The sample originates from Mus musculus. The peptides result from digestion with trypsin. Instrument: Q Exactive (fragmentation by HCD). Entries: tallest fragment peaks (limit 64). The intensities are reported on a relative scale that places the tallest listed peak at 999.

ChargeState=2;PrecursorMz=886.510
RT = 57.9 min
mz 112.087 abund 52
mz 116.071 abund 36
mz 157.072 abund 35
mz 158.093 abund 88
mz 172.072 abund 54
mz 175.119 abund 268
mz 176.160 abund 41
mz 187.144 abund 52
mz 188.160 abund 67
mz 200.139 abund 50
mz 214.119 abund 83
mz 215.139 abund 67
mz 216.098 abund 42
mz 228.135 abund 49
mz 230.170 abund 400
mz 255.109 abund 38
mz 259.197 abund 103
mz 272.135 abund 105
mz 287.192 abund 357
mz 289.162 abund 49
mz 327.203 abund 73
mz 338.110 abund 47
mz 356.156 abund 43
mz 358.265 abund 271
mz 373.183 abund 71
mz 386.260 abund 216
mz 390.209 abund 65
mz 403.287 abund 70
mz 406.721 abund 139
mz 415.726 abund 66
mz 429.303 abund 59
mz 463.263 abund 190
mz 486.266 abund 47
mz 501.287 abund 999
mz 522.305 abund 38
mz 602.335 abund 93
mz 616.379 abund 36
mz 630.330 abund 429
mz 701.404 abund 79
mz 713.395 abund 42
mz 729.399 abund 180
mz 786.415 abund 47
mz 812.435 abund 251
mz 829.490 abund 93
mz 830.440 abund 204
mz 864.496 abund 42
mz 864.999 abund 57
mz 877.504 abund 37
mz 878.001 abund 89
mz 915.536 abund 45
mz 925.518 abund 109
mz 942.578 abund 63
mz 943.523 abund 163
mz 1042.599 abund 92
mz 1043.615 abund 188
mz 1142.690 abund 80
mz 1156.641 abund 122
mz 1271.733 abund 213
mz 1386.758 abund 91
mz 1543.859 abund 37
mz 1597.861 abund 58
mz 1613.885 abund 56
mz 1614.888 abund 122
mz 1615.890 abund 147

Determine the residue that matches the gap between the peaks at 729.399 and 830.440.
Measured gap 101.041 versus residue mass 101.048: a match to threonine (T).

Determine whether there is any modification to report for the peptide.
The answer is yes: a TMT 6/10/11-plex tag on the N-terminus.

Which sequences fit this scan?
[TMT6plex]-GVDEVTIVNILTNR - 0.99

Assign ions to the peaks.
y1 (175.119) | y2 (289.162) | y3 (390.209) | y5 (616.379) | y7 (829.490) | y8 (942.578) | y9 (1043.615) | y10 (1142.690) | y11 (1271.733) | y12 (1386.758) | b1 (287.192) | b2 (386.260) | b3 (501.287) | b4 (630.330) | b5 (729.399) | b6 (830.440) | b7 (943.523) | b8 (1042.599) | b9 (1156.641) | y1-17 (158.093) | y2-17 (272.135) | y3-17 (373.183) | y4-17 (486.266) | y6-17 (713.395) | b6-18 (812.435) | b7-18 (925.518) | a1 (259.197) | a2 (358.265) | a4 (602.335) | a5 (701.404) | a7 (915.536) | p-18^2 (877.504) | p-17^2 (878.001) | internal-TI-28 (187.144) | internal-NI-28 (200.139) | internal-VN (214.119) | internal-TI (215.139) | internal-TN (216.098) | internal-NI (228.135) | internal-IVN (327.203) | immonium R-17 (112.087) | intact tag (230.170)

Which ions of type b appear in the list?
b1, b2, b3, b4, b5, b6, b7, b8 and b9.

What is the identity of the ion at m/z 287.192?
For m/z 287.192, the assignment is b1: the first residue (G), charge 1+.